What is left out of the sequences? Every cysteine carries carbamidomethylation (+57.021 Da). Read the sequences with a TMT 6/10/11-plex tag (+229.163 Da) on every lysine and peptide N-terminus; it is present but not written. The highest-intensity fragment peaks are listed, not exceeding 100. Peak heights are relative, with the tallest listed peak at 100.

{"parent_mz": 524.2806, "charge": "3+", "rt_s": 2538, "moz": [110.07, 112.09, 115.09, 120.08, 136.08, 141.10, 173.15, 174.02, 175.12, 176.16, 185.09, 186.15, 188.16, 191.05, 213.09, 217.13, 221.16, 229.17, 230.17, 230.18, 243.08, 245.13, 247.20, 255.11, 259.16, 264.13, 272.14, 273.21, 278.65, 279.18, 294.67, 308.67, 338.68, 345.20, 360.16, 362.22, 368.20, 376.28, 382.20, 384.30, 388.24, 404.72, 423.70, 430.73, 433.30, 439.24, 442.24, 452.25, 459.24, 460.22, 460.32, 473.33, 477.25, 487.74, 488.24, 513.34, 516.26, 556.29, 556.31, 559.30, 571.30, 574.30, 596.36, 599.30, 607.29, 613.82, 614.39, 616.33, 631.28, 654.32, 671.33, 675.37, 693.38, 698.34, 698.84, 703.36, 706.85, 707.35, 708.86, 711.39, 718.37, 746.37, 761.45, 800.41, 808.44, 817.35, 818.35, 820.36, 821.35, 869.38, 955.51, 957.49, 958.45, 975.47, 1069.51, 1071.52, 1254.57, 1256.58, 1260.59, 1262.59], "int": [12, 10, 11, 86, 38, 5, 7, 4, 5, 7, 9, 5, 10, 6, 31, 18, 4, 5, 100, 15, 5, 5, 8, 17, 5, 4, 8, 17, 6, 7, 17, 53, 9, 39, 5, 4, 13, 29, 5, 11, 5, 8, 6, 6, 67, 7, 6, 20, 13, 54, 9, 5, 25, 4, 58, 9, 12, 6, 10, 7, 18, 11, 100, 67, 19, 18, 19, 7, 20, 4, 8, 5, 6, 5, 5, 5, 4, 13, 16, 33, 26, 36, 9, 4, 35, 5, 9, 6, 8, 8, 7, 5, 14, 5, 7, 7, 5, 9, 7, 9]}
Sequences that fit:
- DDRFPDYGK [99%]
PTMs: only the fixed ones
Elemental formula: C65[13C]8H109N15[15N]2O21
Theoretical neutral mass: 1569.8193 Da
Precursor error: +0.4 ppm
Intensity explained: 61%
Bonds covered: 8 of 8
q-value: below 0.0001
Taxon: Homo sapiens
Measured neutral mass: 1569.820 Da
Identified fragments:
* 112.09 = immonium R-NH3
* 120.08 = immonium F
* 136.08 = immonium Y
* 185.09 = internal PD-CO
* 213.09 = internal PD
* 217.13 = internal FP-CO
* 230.17 = cleaved tag
* 245.13 = internal FP
* 272.14 = internal DR
* 308.67 = b3(2+)
* 345.20 = b1
* 360.16 = internal FPD
* 376.28 = y1
* 382.20 = b4(2+)
* 404.72 = y5(2+)
* 430.73 = b5(2+)
* 433.30 = y2
* 460.22 = b2
* 488.24 = b6(2+)
* 516.26 = internal DRFP
* 556.31 = y7(2+)
* 596.36 = y3
* 599.30 = b3-NH3
* 613.82 = y8(2+)
* 616.33 = b3
* 693.38 = y4-H2O
* 711.39 = y4
* 746.37 = b4-NH3
* 808.44 = y5
* 955.51 = y6
* 958.45 = b6-NH3
* 975.47 = b6

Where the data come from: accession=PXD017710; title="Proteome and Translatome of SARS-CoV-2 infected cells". Sample origin: Homo sapiens. Conditions of this sample: run type: fraction series; material: cells; fraction: 3. Proteins were cut into peptides with trypsin. Peptides were fragmented with HCD and the spectra were recorded on Q Exactive HF.